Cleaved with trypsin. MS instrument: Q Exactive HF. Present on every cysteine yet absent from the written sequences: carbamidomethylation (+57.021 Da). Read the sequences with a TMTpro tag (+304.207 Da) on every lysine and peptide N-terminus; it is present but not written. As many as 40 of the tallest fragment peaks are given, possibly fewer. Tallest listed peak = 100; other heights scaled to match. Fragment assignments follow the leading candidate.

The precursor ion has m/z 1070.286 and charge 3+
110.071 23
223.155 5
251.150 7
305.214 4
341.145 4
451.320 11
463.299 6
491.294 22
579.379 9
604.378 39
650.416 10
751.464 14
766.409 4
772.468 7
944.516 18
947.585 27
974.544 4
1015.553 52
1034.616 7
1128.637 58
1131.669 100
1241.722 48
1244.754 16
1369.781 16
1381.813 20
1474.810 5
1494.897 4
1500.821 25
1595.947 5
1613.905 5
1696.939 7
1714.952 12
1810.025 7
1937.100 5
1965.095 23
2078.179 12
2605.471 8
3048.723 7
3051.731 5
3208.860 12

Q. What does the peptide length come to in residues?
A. 24 residues.

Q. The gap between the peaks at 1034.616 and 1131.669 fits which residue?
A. It works out to 97.053, which fits proline (P) (residue mass 97.053).

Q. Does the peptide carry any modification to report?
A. The answer is no.

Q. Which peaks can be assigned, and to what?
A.
- 451.320: y1
- 579.379: y2
- 650.416: y3
- 751.464: y4
- 947.585: y6
- 1034.616: y7
- 1131.669: y8
- 1244.754: y9
- 1381.813: y10
- 1494.897: y11
- 1595.947: y12
- 2605.471: y22
- 491.294: b1
- 604.378: b2
- 772.468: b4
- 944.516: b6
- 1015.553: b7
- 1128.637: b8
- 1241.722: b9
- 1369.781: b10
- 1500.821: b11
- 1613.905: b12
- 1714.952: b13
- 1965.095: b15
- 2078.179: b16
- 1696.939: b13-H2O
- 1810.025: b14-H2O
- 974.544: b15-NH3^2
- 463.299: a1
- 1937.100: a15
- 3208.860: precursor
- 223.155: internal IH-CO
- 251.150: internal IH
- 341.145: internal PAGD
- 110.071: H immonium
- 305.214: cleaved tag

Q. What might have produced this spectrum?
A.
1. WLPAGDALLQMITIHLPSPVTAQK, 0.99

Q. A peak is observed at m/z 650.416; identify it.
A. mz=650.416; ion=y3; description=the last 3 residues (AQK), charge 1+

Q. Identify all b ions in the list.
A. b1, b2, b4, b6, b7, b8, b9, b10, b11, b12, b13, b15 and b16.

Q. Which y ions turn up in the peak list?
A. y1, y2, y3, y4, y6, y7, y8, y9, y10, y11, y12 and y22.

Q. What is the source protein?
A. Elongation factor 2 (Eef2, P05197), residues 343 to 366.